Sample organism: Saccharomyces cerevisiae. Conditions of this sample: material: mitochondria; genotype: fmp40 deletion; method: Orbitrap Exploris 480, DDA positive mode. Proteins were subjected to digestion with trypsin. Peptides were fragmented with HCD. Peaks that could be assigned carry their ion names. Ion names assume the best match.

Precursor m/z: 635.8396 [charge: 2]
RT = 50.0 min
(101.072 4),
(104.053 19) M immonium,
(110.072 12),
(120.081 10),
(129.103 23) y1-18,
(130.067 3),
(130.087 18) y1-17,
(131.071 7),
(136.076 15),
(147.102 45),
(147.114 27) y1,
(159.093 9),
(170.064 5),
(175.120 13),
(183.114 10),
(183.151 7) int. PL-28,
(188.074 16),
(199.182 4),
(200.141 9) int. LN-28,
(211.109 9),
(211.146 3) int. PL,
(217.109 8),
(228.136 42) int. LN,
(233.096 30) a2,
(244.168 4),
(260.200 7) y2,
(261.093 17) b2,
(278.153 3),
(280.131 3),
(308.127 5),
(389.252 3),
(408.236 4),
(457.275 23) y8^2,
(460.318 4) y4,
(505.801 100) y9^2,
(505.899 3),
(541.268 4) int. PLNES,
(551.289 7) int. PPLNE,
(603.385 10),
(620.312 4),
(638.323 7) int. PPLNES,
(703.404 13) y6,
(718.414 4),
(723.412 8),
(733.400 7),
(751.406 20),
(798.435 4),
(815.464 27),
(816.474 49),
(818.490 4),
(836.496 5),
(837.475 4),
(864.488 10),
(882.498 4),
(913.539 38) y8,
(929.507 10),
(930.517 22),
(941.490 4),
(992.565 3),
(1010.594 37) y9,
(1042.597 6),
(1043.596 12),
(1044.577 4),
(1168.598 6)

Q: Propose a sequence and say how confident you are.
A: MEPPLNESLLK (high, 99%)

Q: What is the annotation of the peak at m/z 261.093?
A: The ion b2 accounts for m/z 261.093: the first 2 residues (ME), charge 1+.

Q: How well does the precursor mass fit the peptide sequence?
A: We calculate m/z 635.8392, so the error is +0.6 ppm.

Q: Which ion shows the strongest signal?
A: m/z 505.801: y9^2, the last 9 residues (PPLNESLLK), charge 2+.

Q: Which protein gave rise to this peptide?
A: Obg-like ATPase homolog (YLF2, P38746), residues 364 to 374.